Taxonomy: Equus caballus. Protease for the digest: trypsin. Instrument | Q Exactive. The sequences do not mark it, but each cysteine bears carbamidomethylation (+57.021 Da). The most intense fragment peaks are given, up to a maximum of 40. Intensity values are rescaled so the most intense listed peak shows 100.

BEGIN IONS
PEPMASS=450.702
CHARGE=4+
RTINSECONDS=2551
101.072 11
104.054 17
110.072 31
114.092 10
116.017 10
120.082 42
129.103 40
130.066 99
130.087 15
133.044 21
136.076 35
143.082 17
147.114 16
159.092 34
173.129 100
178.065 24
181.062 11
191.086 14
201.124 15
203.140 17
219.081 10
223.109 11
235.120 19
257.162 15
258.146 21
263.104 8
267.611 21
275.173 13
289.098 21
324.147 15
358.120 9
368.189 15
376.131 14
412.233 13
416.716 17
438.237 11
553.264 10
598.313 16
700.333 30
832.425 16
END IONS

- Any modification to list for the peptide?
  No modification to report.

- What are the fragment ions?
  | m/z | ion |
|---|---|
| 129.103 | y1-H2O |
| 159.092 | immonium W |
| 110.072 | immonium H |
| 133.044 | a1 |
| 289.098 | b2 |
| 258.146 | y2-NH3 |
| 416.716 | y6 2+ |
| 104.054 | immonium M |
| 832.425 | y6 |
| 147.114 | y1 |
| 598.313 | y4 |
| 257.162 | y2-H2O |
| 130.087 | y1-NH3 |
| 368.189 | y5 2+ |
| 376.131 | b3 |
| 412.233 | y3 |
| 275.173 | y2 |
| 101.072 | immonium Q |
| 358.120 | b3-H2O |

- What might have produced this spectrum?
  CQSWSSMTPHWHQK
Estimated probability: 99%

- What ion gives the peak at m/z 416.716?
  Ion: y6 2+. m/z: 416.716. Corresponds to the last 6 residues (PHWHQK), charge 2+.